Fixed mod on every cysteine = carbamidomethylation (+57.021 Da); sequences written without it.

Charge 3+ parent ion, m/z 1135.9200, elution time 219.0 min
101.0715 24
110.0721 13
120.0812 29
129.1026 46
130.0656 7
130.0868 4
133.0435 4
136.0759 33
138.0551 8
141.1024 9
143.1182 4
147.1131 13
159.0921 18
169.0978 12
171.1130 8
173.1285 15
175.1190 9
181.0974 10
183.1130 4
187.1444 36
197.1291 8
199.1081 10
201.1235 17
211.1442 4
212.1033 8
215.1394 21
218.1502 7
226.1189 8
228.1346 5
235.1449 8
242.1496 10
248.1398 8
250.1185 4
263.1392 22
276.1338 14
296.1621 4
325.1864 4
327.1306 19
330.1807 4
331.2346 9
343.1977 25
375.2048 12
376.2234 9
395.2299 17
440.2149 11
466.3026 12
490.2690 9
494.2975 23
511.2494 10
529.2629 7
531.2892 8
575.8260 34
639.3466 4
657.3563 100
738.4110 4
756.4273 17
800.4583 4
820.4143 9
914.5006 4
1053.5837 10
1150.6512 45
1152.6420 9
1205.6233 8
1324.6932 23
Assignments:
657.3563	y7
129.1026	y1-H2O
1150.6512	y12
187.1444	a2
575.8260	y12(2+)
136.0759	Y immonium
120.0812	F immonium
343.1977	b3
101.0715	Q immonium
494.2975	internal PPTVV
215.1394	b2
327.1306	internal PGGD
159.0921	W immonium
201.1235	y2-NH3
395.2299	internal PPTV
756.4273	y8
276.1338	internal QF
147.1131	y1
375.2048	internal QFV
440.2149	internal PGGDL
181.0974	internal PT-H2O
199.1081	internal PT
242.1496	internal IQ
511.2494	internal PGGDLA
331.2346	y3
490.2690	b4
212.1033	internal PGG
171.1130	internal GI
226.1189	internal QP
197.1291	b2-H2O
248.1398	internal QF-CO
218.1502	y2
228.1346	internal IN
639.3466	y7-H2O
325.1864	b3-H2O
143.1182	internal GI-CO
296.1621	internal PPT
133.0435	C(cam) immonium
738.4110	y8-H2O
130.0868	y1-NH3
Putative peptide: TIQFVDWCPTGFKVGINYQPPTVVPGGDLAK as its M+1 isotope (0.85) / something unlisted (0.15)
Modified residues: only the fixed ones | Chemical formula: C158H238N38O44S | Intensity explained: 76% | Bond coverage: 9 of 30 | Neutral mass: 3404.738 Da (M+1 peak)

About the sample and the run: The specimen is from Homo sapiens. Recorded for this sample: material: peripheral blood mononuclear cells; treatment: untreated control; extract: cytoplasmic proteins; method: LC-MS/MS, Q Exactive. Digest: trypsin. Fragmentation technique: HCD.